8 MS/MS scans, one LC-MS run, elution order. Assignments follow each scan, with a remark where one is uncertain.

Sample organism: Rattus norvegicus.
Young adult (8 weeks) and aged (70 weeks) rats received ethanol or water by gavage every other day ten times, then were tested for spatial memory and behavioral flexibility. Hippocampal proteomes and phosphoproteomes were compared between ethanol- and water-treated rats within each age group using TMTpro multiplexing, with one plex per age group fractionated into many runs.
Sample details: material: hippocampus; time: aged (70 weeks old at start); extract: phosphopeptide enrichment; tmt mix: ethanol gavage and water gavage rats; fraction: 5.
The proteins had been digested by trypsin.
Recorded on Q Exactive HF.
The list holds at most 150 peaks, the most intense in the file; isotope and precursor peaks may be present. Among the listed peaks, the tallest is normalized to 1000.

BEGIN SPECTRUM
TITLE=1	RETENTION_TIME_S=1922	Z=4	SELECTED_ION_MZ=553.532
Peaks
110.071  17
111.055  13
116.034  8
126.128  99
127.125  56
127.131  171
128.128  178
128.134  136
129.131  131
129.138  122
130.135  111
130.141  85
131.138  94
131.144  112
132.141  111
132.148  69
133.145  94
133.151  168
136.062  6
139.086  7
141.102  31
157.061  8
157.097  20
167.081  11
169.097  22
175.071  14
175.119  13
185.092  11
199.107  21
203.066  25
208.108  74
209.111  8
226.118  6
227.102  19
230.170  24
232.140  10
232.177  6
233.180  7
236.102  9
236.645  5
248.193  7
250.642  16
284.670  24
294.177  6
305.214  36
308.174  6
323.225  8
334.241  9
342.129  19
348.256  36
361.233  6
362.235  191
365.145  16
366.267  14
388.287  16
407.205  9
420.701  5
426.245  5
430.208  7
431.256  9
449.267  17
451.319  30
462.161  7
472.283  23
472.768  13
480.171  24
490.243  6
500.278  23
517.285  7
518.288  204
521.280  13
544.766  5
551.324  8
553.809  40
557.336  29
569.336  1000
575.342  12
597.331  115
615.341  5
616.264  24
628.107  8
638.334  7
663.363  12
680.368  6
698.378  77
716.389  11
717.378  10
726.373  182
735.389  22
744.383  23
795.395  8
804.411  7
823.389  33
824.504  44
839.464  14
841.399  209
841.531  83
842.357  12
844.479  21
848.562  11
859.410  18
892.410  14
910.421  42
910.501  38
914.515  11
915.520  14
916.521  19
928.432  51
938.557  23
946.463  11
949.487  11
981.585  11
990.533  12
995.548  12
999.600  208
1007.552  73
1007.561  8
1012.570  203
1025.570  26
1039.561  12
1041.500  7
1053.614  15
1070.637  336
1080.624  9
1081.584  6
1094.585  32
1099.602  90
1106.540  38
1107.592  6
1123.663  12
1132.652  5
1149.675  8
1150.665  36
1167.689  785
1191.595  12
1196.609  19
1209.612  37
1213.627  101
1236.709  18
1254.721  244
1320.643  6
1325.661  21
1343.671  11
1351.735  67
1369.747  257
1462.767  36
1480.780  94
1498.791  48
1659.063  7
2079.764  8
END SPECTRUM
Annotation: 110.07 = imm. H, 126.13 = reporter, 127.13 = reporter, 127.13 = reporter, 128.13 = reporter, 128.13 = reporter, 129.13 = reporter, 129.14 = reporter, 130.14 = reporter, 130.14 = reporter, 131.14 = reporter, 131.14 = reporter, 132.14 = reporter, 132.15 = reporter, 133.15 = reporter, 133.15 = reporter, 141.10 = internal PA-28, 157.10 = internal SP-28, 167.08 = internal SP-18, 169.10 = internal PA, 175.07 = internal DS-28, 185.09 = internal SP, 199.11 = internal TP, 203.07 = internal DS, 226.12 = internal PAG, 227.10 = internal PE, 305.21 = intact tag, 334.24 = a(1), 342.13 = internal PED, 362.24 = b(1), 431.26 = b(2)-18, 449.27 = b(2), 451.32 = y(1), 518.29 = b(3)-98, 575.34 = y(8)-18^2+, 615.34 = b(4)-98, 616.26 = b(3), 744.38 = b(5)-98, 824.50 = y(4)-17, 841.53 = y(4), 842.36 = b(5), 859.41 = b(6)-98, 981.59 = y(6)-18, 999.60 = y(6), 1053.61 = y(7)-17, 1070.64 = y(7), 1149.68 = y(8)-18, 1150.67 = y(8)-17, 1167.69 = y(8), 1236.71 = y(9)-18, 1254.72 = y(9), 1351.74 = y(10)-18, 1369.75 = y(10), 1480.78 = y(11)-18, 1498.79 = y(11)
Proposed peptide: (+304.21)-GSS(+79.97)PEDSPAGTPHRK(+304.21)
ID confidence: 98%
Other candidates: none found
Bond coverage: 11 of 14; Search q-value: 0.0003; Taxon: Rattus norvegicus

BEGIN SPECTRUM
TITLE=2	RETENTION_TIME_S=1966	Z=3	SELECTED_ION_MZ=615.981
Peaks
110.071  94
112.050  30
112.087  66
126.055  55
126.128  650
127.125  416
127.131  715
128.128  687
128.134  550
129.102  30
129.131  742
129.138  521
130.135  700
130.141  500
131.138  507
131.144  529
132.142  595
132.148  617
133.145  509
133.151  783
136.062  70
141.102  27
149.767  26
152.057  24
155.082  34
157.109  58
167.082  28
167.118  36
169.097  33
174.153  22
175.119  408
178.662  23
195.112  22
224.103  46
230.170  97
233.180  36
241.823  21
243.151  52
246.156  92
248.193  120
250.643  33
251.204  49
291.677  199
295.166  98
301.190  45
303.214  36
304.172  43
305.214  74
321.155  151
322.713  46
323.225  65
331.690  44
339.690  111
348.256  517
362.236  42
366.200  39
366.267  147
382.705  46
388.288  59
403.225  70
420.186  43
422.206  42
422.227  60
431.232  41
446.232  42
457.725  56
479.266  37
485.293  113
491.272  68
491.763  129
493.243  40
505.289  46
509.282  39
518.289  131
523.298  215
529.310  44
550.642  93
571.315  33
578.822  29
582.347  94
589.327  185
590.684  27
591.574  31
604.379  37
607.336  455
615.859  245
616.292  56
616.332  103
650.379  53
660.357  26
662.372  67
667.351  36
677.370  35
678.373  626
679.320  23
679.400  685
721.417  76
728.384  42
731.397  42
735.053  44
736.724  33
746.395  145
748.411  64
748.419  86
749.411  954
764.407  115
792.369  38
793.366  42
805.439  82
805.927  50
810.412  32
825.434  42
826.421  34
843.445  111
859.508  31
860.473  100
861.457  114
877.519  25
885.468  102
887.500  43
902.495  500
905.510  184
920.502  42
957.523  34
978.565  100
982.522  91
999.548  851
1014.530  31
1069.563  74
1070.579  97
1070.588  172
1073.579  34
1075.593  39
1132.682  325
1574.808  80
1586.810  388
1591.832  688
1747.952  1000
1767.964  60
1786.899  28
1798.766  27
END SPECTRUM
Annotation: 112.09 = imm. R-17, 126.13 = reporter, 127.13 = reporter, 127.13 = reporter, 128.13 = reporter, 128.13 = reporter, 129.13 = reporter, 129.14 = reporter, 130.14 = reporter, 130.14 = reporter, 131.14 = reporter, 131.14 = reporter, 132.14 = reporter, 132.15 = reporter, 133.15 = reporter, 133.15 = reporter, 157.11 = y(1)-18, 175.12 = y(1), 305.21 = intact tag, 382.71 = y(8)^2+, 422.21 = b(5)^2+, 422.23 = y(9)-18^2+, 431.23 = y(9)^2+, 457.73 = b(6)^2+, 493.24 = b(7)^2+, 523.30 = y(5), 667.35 = y(7), 746.40 = y(8)-18, 764.41 = y(8), 843.45 = y(9)-18, 861.46 = y(9), 887.50 = b(7)-98
Proposed peptide: (+304.21)-RGSS(+79.97)AAAPPGSPPPGR
ID confidence: 60%
Other candidates: (+304.21)-RGS(+79.97)SAAAPPGSPPPGR (25%)
Positional isomers that this scan does not fully resolve.
Taxon: Rattus norvegicus

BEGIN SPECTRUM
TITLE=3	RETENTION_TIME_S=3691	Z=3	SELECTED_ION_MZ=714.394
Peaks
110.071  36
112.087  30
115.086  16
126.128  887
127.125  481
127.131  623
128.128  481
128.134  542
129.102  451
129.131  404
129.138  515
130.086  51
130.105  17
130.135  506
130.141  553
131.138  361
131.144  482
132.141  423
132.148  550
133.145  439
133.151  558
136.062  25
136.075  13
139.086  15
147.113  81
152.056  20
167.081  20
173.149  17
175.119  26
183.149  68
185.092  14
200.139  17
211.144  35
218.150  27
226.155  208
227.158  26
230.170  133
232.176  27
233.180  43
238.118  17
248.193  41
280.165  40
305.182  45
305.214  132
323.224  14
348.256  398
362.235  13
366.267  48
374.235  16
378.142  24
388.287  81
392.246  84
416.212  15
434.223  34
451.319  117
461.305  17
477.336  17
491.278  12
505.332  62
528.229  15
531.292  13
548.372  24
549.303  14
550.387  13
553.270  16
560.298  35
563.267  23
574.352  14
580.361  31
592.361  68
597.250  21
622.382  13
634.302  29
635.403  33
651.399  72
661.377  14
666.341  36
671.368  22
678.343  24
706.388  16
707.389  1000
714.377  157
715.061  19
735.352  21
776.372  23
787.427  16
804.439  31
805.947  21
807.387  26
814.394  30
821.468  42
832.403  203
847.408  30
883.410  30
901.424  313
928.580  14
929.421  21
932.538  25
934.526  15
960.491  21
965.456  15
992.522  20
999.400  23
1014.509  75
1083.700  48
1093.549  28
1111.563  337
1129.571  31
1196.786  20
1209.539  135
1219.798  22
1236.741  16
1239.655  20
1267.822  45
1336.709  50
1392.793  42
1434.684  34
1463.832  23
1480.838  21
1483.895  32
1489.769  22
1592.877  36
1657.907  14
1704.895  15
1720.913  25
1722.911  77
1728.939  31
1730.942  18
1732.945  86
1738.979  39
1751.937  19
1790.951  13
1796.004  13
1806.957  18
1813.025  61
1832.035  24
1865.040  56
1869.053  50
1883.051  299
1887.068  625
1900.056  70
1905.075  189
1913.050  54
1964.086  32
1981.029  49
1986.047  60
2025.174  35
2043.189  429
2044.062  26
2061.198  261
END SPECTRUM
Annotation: 126.13 = reporter, 127.13 = reporter, 127.13 = reporter, 128.13 = reporter, 128.13 = reporter, 129.13 = reporter, 129.14 = reporter, 130.14 = reporter, 130.14 = reporter, 131.14 = reporter, 131.14 = reporter, 132.14 = reporter, 132.15 = reporter, 133.15 = reporter, 133.15 = reporter, 305.21 = intact tag, 362.24 = b(1), 451.32 = y(1), 491.28 = b(2), 560.30 = b(3)-98, 580.36 = y(2), 651.40 = y(3), 776.37 = b(5)-98, 847.41 = b(6)-98, 960.49 = b(7)-98, 1083.70 = y(4), 1196.79 = y(5), 1267.82 = y(6), 1392.79 = b(8)-98, 1463.83 = b(9)-98, 1483.90 = y(8), 1592.88 = b(10)-98
Proposed peptide: (+304.21)-GES(+79.97)SEALK(+304.21)AEK(+304.21)
ID confidence: 80%
Other candidates: (+304.21)-GESS(+79.97)EALK(+304.21)AEK(+304.21) (10%)
Positional isomers that this scan does not fully resolve.

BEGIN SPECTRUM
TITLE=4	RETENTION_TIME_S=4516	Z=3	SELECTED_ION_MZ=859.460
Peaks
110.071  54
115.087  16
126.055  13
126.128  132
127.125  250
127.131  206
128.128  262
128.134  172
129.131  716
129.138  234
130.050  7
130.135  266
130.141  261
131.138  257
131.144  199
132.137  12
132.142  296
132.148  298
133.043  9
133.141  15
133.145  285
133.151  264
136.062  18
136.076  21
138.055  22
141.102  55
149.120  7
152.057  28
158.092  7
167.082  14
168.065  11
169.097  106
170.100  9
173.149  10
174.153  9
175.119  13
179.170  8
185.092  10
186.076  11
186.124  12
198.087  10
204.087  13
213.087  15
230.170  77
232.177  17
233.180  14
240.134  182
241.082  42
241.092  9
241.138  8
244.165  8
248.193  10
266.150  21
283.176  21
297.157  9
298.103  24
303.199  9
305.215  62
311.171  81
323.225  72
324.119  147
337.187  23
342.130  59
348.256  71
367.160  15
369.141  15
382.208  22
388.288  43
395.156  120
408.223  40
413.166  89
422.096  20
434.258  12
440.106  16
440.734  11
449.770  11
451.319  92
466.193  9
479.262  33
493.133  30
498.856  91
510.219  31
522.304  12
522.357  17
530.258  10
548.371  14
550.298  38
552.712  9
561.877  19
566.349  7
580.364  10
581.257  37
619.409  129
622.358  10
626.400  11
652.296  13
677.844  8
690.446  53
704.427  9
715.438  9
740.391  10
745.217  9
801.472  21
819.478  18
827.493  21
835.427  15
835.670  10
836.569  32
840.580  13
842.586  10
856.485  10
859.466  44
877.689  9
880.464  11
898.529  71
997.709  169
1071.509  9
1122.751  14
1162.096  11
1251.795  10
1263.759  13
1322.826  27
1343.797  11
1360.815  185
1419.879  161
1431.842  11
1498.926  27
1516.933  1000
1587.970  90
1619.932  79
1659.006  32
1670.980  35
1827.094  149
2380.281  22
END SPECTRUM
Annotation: 126.13 = reporter, 127.13 = reporter, 127.13 = reporter, 128.13 = reporter, 128.13 = reporter, 129.13 = reporter, 129.14 = reporter, 130.14 = reporter, 130.14 = reporter, 131.14 = reporter, 131.14 = reporter, 132.14 = reporter, 132.14 = reporter, 132.15 = reporter, 133.14 = reporter, 133.15 = reporter, 133.15 = reporter, 141.10 = internal AP-28, 169.10 = internal AP, 170.10 = internal AP 13C, 240.13 = internal APA, 241.08 = b(2)-98, 241.14 = internal APA 13C, 266.15 = internal APP, 305.22 = intact tag, 311.17 = internal APAA, 337.19 = internal PAAP, 342.13 = b(3)-98, 408.22 = internal PAAPA, 413.17 = b(4)-98, 422.10 = b(3)-18, 440.11 = b(3), 451.32 = y(1), 479.26 = internal PAAPAA, 493.13 = b(4)-18, 510.22 = b(5)-98, 522.36 = y(2), 561.88 = y(5)^2+, 581.26 = b(6)-98, 619.41 = y(3), 626.40 = y(6)^2+, 652.30 = b(7)-98, 690.45 = y(4), 704.43 = internal AEK(+304.21)A, 801.47 = internal PAEK(+304.21)A, 827.49 = internal PPAEK(+304.21), 898.53 = internal PPAEK(+304.21)A, 1122.75 = y(5), 1251.80 = y(6), 1322.83 = y(7), 1419.88 = y(8), 1498.93 = y(9)-18, 1516.93 = y(9), 1587.97 = y(10), 1659.01 = y(11), 1827.09 = y(13)
Proposed peptide: (+42.01)-S(+79.97)ETAPAAPAAAPPAEK(+304.21)APAK(+304.21)
ID confidence: 90%
Other candidates: (+42.01)-SET(+79.97)APAAPAAAPPAEK(+304.21)APAK(+304.21) (10%)
Positional isomers that this scan does not fully resolve.
Bond coverage: 13 of 19; Taxon: Rattus norvegicus

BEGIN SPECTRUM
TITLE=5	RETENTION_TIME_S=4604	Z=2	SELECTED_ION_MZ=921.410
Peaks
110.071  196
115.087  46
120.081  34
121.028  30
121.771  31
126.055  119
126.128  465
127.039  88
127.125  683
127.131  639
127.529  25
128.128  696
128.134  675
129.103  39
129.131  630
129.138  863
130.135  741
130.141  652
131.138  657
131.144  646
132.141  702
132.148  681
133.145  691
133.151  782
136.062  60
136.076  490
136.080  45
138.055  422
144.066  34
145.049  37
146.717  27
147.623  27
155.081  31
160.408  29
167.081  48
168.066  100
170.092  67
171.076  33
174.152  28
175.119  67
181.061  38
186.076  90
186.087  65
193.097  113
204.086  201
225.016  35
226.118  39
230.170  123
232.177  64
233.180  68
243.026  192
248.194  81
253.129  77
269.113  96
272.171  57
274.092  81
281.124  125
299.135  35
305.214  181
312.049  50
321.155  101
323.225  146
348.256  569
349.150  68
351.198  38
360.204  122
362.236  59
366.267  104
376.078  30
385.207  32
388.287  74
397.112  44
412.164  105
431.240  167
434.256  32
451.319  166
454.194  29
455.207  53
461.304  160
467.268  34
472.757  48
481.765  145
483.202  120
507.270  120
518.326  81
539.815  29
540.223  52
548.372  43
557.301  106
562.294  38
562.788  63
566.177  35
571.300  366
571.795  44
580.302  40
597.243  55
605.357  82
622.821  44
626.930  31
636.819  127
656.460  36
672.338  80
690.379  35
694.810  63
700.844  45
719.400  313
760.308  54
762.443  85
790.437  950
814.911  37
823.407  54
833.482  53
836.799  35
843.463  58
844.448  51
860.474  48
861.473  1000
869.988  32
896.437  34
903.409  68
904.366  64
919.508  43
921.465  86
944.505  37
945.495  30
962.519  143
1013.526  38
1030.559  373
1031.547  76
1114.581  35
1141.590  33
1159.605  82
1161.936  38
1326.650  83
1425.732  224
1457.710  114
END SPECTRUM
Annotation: 126.13 = reporter, 127.13 = reporter, 127.13 = reporter, 128.13 = reporter, 128.13 = reporter, 129.13 = reporter, 129.14 = reporter, 130.14 = reporter, 130.14 = reporter, 131.14 = reporter, 131.14 = reporter, 132.14 = reporter, 132.15 = reporter, 133.15 = reporter, 133.15 = reporter, 136.08 = imm. Y, 186.09 = internal AGG, 269.11 = y(2), 305.21 = intact tag, 349.15 = internal AGGY, 362.24 = b(1), 397.11 = internal TS(+79.97)Q, 454.19 = y(5), 461.30 = b(2), 518.33 = b(3), 605.36 = b(4), 719.40 = b(5), 762.44 = a(6), 790.44 = b(6), 833.48 = a(7), 843.46 = b(7)-18, 844.45 = b(7)-17, 861.47 = b(7), 944.51 = b(8)-18, 945.50 = b(8)-17, 962.52 = b(8), 1031.55 = b(9)-98, 1159.61 = b(10)-98
Proposed peptide: (+304.21)-GVGSNAATS(+79.97)QMAGGYS
ID confidence: 99%
Other candidates: none found
Bond coverage: 10 of 15; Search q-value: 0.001; Taxon: Rattus norvegicus

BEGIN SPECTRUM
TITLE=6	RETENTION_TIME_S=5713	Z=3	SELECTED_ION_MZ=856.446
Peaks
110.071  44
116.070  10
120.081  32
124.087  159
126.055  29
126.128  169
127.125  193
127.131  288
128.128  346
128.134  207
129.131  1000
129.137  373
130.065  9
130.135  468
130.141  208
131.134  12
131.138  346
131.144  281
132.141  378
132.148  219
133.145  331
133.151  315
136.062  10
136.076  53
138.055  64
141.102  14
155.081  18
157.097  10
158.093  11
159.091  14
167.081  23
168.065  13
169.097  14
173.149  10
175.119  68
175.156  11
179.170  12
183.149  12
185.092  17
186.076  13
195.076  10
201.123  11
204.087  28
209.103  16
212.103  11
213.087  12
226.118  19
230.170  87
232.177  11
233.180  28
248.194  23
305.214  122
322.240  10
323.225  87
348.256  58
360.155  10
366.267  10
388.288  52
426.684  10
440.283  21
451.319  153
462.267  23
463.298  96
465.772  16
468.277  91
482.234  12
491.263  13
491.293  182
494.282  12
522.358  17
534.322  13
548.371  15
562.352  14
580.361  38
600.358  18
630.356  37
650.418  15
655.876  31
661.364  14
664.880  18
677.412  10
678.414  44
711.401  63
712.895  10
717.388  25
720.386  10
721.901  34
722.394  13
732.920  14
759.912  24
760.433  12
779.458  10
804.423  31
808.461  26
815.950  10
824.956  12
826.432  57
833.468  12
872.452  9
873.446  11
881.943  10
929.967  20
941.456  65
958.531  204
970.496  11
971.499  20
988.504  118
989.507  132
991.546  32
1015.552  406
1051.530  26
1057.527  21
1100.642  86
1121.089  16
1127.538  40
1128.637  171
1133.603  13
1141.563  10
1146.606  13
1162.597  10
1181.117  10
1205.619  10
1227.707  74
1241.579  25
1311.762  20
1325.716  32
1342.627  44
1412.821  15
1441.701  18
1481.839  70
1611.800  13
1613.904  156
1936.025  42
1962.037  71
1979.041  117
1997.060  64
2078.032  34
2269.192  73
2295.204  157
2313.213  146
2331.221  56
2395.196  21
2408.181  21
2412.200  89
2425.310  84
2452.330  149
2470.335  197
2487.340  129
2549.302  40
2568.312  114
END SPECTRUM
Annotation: 120.08 = imm. F, 126.13 = reporter, 127.13 = reporter, 127.13 = reporter, 128.13 = reporter, 128.13 = reporter, 129.13 = reporter, 129.14 = reporter, 130.14 = reporter, 130.14 = reporter, 131.13 = reporter, 131.14 = reporter, 131.14 = reporter, 132.14 = reporter, 132.15 = reporter, 133.15 = reporter, 133.15 = reporter, 158.09 = y(1)-17, 159.09 = imm. W, 175.12 = y(1), 305.21 = intact tag, 462.27 = y(4), 463.30 = a(1), 491.29 = b(1), 630.36 = y(6), 717.39 = y(7), 804.42 = y(8), 833.47 = b(10)-98^2+, 873.45 = y(14)^2+, 970.50 = y(10)-18, 988.50 = y(10), 989.51 = y(10) 13C, 1057.53 = y(11)-98, 1311.76 = b(6), 1412.82 = b(7), 1481.84 = b(8)-98, 1979.04 = y(17)-98, 2295.20 = b(17)-98
Proposed peptide: (+304.21)-WPFSGK(+304.21)TS(+79.97)PSSSPASLSR
ID confidence: 98%
Other candidates: none found
Bond coverage: 10 of 17; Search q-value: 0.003; Taxon: Rattus norvegicus

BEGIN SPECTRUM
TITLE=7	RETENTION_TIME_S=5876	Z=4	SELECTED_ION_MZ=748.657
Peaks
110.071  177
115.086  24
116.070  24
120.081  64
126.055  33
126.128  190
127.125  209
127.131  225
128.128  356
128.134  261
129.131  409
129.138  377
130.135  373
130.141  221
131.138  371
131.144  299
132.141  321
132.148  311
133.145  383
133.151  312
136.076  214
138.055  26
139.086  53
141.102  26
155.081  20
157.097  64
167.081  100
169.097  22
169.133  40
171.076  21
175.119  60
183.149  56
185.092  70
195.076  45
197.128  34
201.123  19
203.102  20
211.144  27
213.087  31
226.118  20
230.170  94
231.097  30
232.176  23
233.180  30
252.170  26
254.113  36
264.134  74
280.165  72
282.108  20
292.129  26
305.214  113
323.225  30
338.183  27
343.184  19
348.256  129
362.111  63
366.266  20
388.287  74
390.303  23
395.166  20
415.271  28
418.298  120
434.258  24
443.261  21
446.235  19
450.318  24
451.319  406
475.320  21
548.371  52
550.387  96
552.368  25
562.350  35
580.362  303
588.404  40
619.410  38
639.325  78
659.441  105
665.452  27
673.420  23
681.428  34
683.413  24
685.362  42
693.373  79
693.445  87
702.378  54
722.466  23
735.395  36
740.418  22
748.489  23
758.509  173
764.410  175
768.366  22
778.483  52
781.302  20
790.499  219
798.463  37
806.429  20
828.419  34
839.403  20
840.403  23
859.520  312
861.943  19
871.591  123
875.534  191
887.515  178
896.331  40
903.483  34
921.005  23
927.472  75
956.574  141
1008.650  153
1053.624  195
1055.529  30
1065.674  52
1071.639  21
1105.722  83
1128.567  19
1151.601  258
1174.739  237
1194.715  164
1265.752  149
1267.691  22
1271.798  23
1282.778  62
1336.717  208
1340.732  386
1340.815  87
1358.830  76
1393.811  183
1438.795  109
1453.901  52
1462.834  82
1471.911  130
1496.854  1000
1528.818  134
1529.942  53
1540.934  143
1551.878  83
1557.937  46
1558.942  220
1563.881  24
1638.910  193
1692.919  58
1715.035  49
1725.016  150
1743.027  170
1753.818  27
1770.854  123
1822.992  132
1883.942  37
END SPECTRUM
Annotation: 126.13 = reporter, 127.13 = reporter, 127.13 = reporter, 128.13 = reporter, 128.13 = reporter, 129.13 = reporter, 129.14 = reporter, 130.14 = reporter, 130.14 = reporter, 131.14 = reporter, 131.14 = reporter, 132.14 = reporter, 132.15 = reporter, 133.15 = reporter, 133.15 = reporter, 305.21 = intact tag, 362.11 = internal PPS(+79.97), 390.30 = a(1), 418.30 = b(1), 451.32 = y(1), 562.35 = y(2)-18, 580.36 = y(2), 673.42 = b(4), 693.45 = y(3), 790.50 = y(4), 859.52 = y(5)-98, 921.01 = b(12)^2+, 956.57 = y(6)-98, 1053.62 = y(7)-98, 1105.72 = b(5), 1151.60 = y(7), 1174.74 = b(6)-98, 1271.80 = b(7)-98, 1358.83 = b(8)-98, 1438.80 = b(8)-18, 1471.91 = b(9)-98, 1551.88 = b(9)-18, 1558.94 = b(10)-98, 1638.91 = b(10)-18, 1743.03 = b(12)-98, 1822.99 = b(12)-18
Proposed peptide: (+304.21)-LSPAK(+304.21)S(+79.97)PSLSPSPPS(+79.97)PIEK(+304.21)
ID confidence: 90%
Other candidates: none found
Bond coverage: 8 of 18; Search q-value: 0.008; Taxon: Rattus norvegicus

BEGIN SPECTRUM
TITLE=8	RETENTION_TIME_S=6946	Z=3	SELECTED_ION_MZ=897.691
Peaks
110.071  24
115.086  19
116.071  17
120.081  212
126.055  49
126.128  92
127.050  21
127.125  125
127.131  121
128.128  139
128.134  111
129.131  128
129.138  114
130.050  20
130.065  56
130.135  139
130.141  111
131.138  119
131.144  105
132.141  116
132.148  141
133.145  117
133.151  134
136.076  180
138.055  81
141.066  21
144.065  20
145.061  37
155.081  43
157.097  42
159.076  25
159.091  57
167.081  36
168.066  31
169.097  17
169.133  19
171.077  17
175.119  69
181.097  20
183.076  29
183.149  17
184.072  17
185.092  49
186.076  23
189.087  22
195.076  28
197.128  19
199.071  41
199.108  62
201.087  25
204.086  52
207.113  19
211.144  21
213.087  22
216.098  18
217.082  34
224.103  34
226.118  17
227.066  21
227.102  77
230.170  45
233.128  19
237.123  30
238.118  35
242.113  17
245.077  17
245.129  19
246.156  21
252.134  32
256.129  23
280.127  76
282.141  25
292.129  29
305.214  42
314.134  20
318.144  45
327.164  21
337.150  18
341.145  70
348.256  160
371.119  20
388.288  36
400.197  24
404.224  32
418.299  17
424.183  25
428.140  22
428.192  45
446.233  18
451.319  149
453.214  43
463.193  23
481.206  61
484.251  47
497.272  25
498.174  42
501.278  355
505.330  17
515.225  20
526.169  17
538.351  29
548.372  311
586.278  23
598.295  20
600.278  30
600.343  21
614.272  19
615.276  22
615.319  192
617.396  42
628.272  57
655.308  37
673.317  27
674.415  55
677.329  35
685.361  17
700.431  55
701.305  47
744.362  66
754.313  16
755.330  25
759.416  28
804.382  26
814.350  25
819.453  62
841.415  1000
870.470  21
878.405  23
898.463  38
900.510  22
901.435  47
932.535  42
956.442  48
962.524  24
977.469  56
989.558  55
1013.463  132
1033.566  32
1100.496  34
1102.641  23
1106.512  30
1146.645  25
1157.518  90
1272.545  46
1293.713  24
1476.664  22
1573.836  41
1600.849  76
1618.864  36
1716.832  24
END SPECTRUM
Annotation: 120.08 = imm. F, 126.13 = reporter, 127.05 = internal GS-18, 127.13 = reporter, 127.13 = reporter, 128.13 = reporter, 128.13 = reporter, 129.13 = reporter, 129.14 = reporter, 130.14 = reporter, 130.14 = reporter, 131.14 = reporter, 131.14 = reporter, 132.14 = reporter, 132.15 = reporter, 133.15 = reporter, 133.15 = reporter, 141.07 = internal GT-18, 145.06 = internal GS, 155.08 = internal PG, 157.10 = internal SP-28, 159.08 = internal GT, 159.09 = imm. W, 167.08 = internal SP-18, 175.12 = y(1), 183.08 = b(2)-18, 185.09 = internal SP, 189.09 = internal SE-28, 199.07 = internal SE-18, 199.11 = internal PE-28, 201.09 = b(2), 213.09 = internal DP, 217.08 = internal SE, 224.10 = internal SPG-18, 227.07 = internal ED-18, 227.10 = internal PE, 238.12 = internal PGT-18, 242.11 = internal SPG, 245.08 = internal ED, 246.16 = y(2), 256.13 = internal PGT, 280.13 = b(3)-18, 292.13 = internal SFG, 327.16 = internal PGTA, 337.15 = b(4)-18, 341.15 = internal PEN, 404.22 = y(4), 424.18 = b(5)-98, 481.21 = b(6)-98, 484.25 = y(5)-17, 501.28 = y(5), 526.17 = internal PGS(+79.97)GF, 598.30 = y(6)-17, 615.32 = y(6), 628.27 = b(7)-98, 744.36 = y(7), 814.35 = b(8)-98, 841.42 = y(8), 956.44 = y(9), 1013.46 = y(10), 1100.50 = y(11), 1157.52 = y(12), 1272.55 = y(13)
Proposed peptide: (+42.01)-ASPGS(+79.97)GFWSFGSEDGSGDPENPGTAR
ID confidence: 45%
Other candidates: (+42.01)-AS(+79.97)PGSGFWSFGSEDGSGDPENPGTAR (30%); (+42.01)-ASPGSGFWS(+79.97)FGSEDGSGDPENPGTAR (10%); (+42.01)-ASPGSGFWSFGS(+79.97)EDGSGDPENPGTAR (10%)
Positional isomers that this scan does not fully resolve.
Taxon: Rattus norvegicus